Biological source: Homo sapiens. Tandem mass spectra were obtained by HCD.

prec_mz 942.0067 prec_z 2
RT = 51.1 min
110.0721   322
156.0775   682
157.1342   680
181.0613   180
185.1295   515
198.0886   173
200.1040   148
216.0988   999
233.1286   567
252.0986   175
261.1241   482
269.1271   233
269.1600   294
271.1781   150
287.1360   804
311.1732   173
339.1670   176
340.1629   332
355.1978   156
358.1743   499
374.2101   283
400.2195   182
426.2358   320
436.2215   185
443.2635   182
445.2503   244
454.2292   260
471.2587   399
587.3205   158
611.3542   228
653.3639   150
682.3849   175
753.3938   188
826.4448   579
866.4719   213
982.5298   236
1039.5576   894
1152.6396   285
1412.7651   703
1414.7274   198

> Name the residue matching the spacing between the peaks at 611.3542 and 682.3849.
For a gap of 71.0307, the match is alanine (A), with residue mass 71.0371.

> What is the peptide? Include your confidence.
1) AISQAPYLGGVGSAGTALLH | 0.99

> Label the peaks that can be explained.
110.0721: imm. H
156.0775: y1
157.1342: a2
185.1295: b2
198.0886: internal-SQ-H2O
200.1040: internal-QA
216.0988: internal-SQ
233.1286: internal-PY-CO
261.1241: internal-PY
269.1271: internal-SQA-H2O
269.1600: y2
287.1360: internal-SQA
374.2101: internal-PYL
400.2195: b4
443.2635: a5
454.2292: b5-NH3
471.2587: b5
587.3205: internal-PYLGGV
611.3542: y6
682.3849: y7
826.4448: y9
982.5298: y11
1039.5576: y12
1152.6396: y13
1412.7651: y15

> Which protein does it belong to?
von Willebrand factor A domain-containing protein 2 (VWA2, Q5GFL6), residues 597 to 616.

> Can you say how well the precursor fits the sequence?
The calculated m/z equals 942.0047; accordingly, the error equals +2.1 ppm.

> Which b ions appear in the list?
b2, b4 and b5.